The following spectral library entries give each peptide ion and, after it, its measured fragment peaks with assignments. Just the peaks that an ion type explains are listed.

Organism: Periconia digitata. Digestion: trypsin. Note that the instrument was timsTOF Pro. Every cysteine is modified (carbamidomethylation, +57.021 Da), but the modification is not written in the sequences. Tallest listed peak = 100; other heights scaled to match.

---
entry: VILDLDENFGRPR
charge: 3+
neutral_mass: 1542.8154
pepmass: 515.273
moz: [487.2220, 495.7380, 615.3250, 632.3550, 729.3780, 875.4440, 1103.5400, 1218.5760, 1313.6420, 1331.6600, 1444.7460]
rel: [1, 3, 1, 1, 2, 4, 12, 30, 1, 100, 12]
ion: ["y8-17^2+", "y8^2+", "y5-17", "y5", "y6-17", "y7", "y9", "y10", "y11-18", "y11", "y12"]
Match confidence: 99%

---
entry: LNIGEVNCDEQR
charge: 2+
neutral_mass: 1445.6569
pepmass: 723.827
moz: [228.1300, 381.2080, 432.2160, 510.2550, 527.2890, 547.2480, 609.3150, 626.3480, 707.2700, 714.8190, 821.3170, 920.3870, 998.4010, 1049.4260, 1088.4320, 1106.4470, 1219.5300, 1446.6541]
rel: [2, 3, 2, 4, 2, 3, 3, 4, 10, 4, 17, 22, 2, 8, 3, 35, 34, 100]
ion: ["b2", "b4-17", "y3", "b5-17", "b5", "y4", "b6-17", "b6", "y5", "prec-18^2+", "y6", "y7", "b9-17", "y8", "y9-18", "y9", "y10", "prec"]
Match confidence: 99%